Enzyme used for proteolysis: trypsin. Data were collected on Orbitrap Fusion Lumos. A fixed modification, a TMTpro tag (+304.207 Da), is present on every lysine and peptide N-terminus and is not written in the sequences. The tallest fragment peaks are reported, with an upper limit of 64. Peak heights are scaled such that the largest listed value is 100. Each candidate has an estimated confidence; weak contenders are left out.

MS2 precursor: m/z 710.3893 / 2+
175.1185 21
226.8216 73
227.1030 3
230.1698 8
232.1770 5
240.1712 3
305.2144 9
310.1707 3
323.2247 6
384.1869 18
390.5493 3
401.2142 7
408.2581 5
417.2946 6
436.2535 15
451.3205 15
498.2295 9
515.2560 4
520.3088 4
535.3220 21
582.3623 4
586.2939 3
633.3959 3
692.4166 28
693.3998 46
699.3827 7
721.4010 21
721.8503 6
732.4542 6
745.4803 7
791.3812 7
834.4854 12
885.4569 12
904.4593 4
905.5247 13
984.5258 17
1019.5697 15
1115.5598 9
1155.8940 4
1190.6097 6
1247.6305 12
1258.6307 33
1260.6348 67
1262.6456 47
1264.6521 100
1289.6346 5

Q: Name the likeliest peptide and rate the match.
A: MVWLANPER
How sure: confident

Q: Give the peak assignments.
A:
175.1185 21 y1
226.8216 73 unknown
227.1030 3 unknown
230.1698 8 unknown
232.1770 5 unknown
240.1712 3 unknown
305.2144 9 cleaved tag
310.1707 3 unknown
323.2247 6 unknown
384.1869 18 y3-NH3
390.5493 3 unknown
401.2142 7 y3
408.2581 5 a1
417.2946 6 unknown
436.2535 15 b1
451.3205 15 unknown
498.2295 9 y4-NH3
515.2560 4 y4
520.3088 4 unknown
535.3220 21 b2
582.3623 4 unknown
586.2939 3 y5
633.3959 3 unknown
692.4166 28 unknown
693.3998 46 a3
699.3827 7 y6
721.4010 21 b3
721.8503 6 unknown
732.4542 6 unknown
745.4803 7 unknown
791.3812 7 unknown
834.4854 12 b4
885.4569 12 y7
904.4593 4 unknown
905.5247 13 b5
984.5258 17 y8
1019.5697 15 b6
1115.5598 9 unknown
1155.8940 4 unknown
1190.6097 6 unknown
1247.6305 12 unknown
1258.6307 33 unknown
1260.6348 67 unknown
1262.6456 47 unknown
1264.6521 100 unknown
1289.6346 5 unknown

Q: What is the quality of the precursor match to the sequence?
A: The error is -1.7 ppm relative to the theoretical m/z of 710.3905.

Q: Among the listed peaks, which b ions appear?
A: b1, b2, b3, b4, b5 and b6.

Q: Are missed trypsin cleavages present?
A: Count: 0.

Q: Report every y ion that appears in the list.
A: y1, y3, y4, y5, y6, y7 and y8.